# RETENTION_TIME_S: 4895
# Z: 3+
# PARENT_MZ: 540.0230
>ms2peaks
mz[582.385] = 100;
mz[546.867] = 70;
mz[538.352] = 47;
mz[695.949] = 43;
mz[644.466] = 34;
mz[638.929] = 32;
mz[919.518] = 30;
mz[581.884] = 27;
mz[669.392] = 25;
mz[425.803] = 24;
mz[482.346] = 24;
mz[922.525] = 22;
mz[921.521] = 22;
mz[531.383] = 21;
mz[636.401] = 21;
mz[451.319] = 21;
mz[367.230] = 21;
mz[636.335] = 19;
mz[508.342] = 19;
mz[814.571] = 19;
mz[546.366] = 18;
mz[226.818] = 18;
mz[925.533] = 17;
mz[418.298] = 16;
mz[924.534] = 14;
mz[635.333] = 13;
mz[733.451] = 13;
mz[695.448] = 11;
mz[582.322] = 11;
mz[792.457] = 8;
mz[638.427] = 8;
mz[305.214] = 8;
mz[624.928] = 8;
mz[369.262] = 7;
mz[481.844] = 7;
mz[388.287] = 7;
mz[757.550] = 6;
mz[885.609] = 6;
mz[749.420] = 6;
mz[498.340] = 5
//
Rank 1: (+304.21)-IILLGAPGAGK(+304.21)
Certainty: near certain
Next best: -
Calculated monoisotopic mass: 1617.0475 Da
Precursor error: -0.2 ppm
Matched intensity: 24%
Backbone bonds with an ion: 9 of 10
Observed mass: 1617.047 Da
Order taken from the database: G8-A9
Marked peaks:
ion	m/z
y1	451.319
y2	508.342
y4	636.401
y5	733.451
y5^2	367.230
b1	418.298
b2	531.383
b3	644.466
b4	757.550
b5	814.571
b6	885.609
cleaved tag	305.214

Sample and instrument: Digestion enzyme: trypsin. Tandem mass spectra were obtained on Orbitrap Fusion Lumos.